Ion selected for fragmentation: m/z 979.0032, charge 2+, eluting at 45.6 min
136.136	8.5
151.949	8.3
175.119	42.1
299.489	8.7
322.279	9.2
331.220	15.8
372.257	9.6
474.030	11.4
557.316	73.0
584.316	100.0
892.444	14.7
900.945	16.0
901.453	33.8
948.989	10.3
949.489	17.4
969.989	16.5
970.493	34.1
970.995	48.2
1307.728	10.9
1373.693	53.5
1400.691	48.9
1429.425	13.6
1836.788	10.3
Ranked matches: {"LARQDPQLHPEDPERR": 0.90}
Elemental formula: C82H133N29O27
Intensity explained: 68%
Source protein: Large ribosomal subunit protein bL28m (MRPL28, Q13084)
Protein positions: 169-184
Taxon: Homo sapiens
Ion assignments:
136.136	8.5 = n/a
151.949	8.3 = n/a
175.119	42.1 = y1+
299.489	8.7 = n/a
322.279	9.2 = n/a
331.220	15.8 = y2+
372.257	9.6 = n/a
474.030	11.4 = n/a
557.316	73.0 = y4+
584.316	100.0 = b5+
892.444	14.7 = n/a
900.945	16.0 = n/a
901.453	33.8 = n/a
948.989	10.3 = n/a
949.489	17.4 = n/a
969.989	16.5 = n/a
970.493	34.1 = prec-NH3++
970.995	48.2 = prec-NH3++ 13C
1307.728	10.9 = n/a
1373.693	53.5 = y11+
1400.691	48.9 = b12+
1429.425	13.6 = n/a
1836.788	10.3 = n/a

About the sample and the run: Organisms in this study: Homo sapiens and Mus musculus. The enzyme used for digestion was trypsin. Recorded on Q Exactive.